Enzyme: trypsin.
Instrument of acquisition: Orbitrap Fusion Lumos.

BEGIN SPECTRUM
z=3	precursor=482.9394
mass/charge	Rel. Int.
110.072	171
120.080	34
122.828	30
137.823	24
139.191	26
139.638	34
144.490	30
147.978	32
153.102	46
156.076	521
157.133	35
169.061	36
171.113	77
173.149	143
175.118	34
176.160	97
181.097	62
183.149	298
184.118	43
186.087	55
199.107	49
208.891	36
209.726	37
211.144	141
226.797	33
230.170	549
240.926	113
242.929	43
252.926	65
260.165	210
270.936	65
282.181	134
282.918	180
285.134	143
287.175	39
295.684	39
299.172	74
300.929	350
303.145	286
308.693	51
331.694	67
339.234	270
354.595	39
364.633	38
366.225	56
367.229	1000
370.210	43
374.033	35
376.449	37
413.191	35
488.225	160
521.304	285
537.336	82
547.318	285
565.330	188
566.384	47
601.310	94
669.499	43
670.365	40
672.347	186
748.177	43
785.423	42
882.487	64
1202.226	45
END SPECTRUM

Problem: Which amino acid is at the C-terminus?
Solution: Residue: histidine (H).

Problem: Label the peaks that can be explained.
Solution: 367.229 [b1], 230.170 [whole tag], 156.076 [y1], 183.149 [int PL-CO], 303.145 [y2], 547.318 [b3-H2O], 339.234 [a1], 565.330 [b3], 672.347 [y6], 110.072 [imm H], 488.225 [y4], 285.134 [y2-H2O], 211.144 [int PL], 282.181 [int PLA], 601.310 [y5], 537.336 [a3], 171.113 [int LG], 299.172 [int LGQ], 331.694 [b4++], 882.487 [y8], 181.097 [int PT-H2O], 186.087 [int GQ], 199.107 [int PT], 370.210 [int ALGQ], 184.118 [b1++], 785.423 [y7], 413.191 [y3-H2O], 120.080 [imm F]

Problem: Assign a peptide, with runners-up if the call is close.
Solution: (tmt)-HPTPLALGQFH (near certain)

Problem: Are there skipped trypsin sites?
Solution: Zero.

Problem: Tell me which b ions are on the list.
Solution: b1, b3 and b4.

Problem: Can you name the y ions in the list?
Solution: y1, y2, y4, y5, y6, y7 and y8.